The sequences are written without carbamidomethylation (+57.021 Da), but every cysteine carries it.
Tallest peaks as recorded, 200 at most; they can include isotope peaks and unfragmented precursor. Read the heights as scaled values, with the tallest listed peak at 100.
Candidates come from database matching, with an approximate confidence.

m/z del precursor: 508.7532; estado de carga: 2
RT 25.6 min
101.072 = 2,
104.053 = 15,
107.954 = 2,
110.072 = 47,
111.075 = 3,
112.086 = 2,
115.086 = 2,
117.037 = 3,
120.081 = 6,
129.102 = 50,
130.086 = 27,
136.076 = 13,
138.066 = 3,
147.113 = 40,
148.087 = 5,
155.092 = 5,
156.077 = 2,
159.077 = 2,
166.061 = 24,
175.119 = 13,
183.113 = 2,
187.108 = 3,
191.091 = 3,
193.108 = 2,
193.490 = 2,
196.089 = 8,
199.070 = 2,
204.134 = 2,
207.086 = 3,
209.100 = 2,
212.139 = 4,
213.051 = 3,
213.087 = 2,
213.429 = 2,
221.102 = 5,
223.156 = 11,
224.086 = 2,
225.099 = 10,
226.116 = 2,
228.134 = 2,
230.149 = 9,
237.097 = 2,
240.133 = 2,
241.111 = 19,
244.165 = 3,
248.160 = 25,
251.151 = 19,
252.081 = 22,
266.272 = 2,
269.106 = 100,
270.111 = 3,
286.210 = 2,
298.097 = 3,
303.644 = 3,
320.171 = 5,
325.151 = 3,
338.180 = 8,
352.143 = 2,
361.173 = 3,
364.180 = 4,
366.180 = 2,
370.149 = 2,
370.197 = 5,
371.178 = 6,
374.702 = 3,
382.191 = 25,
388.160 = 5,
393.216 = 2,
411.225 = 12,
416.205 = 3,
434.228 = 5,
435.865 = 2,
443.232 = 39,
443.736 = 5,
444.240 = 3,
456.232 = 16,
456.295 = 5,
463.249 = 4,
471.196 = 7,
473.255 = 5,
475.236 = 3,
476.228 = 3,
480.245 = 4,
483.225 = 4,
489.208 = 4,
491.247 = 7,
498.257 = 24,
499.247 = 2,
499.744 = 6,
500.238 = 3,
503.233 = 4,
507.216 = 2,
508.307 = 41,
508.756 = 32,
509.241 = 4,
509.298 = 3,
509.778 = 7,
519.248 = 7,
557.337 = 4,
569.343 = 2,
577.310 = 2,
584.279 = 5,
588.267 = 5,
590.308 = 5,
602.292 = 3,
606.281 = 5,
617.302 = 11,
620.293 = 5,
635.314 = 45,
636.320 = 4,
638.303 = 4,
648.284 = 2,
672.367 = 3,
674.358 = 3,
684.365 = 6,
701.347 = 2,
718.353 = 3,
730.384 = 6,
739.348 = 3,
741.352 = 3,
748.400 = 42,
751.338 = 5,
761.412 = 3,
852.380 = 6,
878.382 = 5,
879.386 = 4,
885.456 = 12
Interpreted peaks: 147.11 (y1 +K), 248.16 (y2 +T), 411.23 (y3 +Y), 498.26 (y4 +S), 635.31 (y5 +H), 748.40 (y6 +I), 374.70 (y6 2+), 885.46 (y7 +H), 443.23 (y7 2+), 269.11 (b2 +MH), 382.19 (b3 +I), 519.25 (b4 +H), 606.28 (b5 +S), 303.64 (b5 2+), 129.10 (y1-H2O), 130.09 (y1-NH3), 230.15 (y2-H2O), 393.22 (y3-H2O), 480.25 (y4-H2O), 617.30 (y5-H2O), 730.38 (y6-H2O), 434.23 (y7-H2O 2+), 364.18 (b3-H2O), 588.27 (b5-H2O), 751.34 (b6-H2O), 852.38 (b7-H2O), 241.11 (a2), 499.74 (precursor-H2O 2+), 500.24 (precursor-NH3 2+), 508.76 (precursor 2+), 207.09 (int(HS-H2O)), 223.16 (int(HI-CO)), 225.10 (int(HS)), 251.15 (int(HI)), 320.17 (int(IHS-H2O)), 338.18 (int(IHS)), 370.15 (int(HSY-H2O)), 388.16 (int(HSY)), 489.21 (int(HSYT)), 104.05 (immonium M), 110.07 (immonium H), 136.08 (immonium Y), 111.08 (immonium H iso1), 270.11 (b2 iso1), 443.74 (y7 2+ iso1), 444.24 (y7 2+ iso2), 636.32 (y5 iso1)
Possible identities:
- MHIHSYTK	confident, 99%
Modified residues: none | Elemental formula: C45H69N13O12S | Calculated mass: 1015.4909 Da | Backbone bonds with an ion: 7 of 7 | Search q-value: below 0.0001 | Organism: Mus musculus | Observed mass: 1015.492 Da | Order taken from the database: none

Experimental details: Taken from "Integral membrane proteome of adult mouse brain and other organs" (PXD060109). Source species: Mus musculus. Sample details: genotype: wild type; material: kidney; extract: integral membrane fraction (carbonate-extracted); time: adult. Proteins were cut into peptides with trypsin.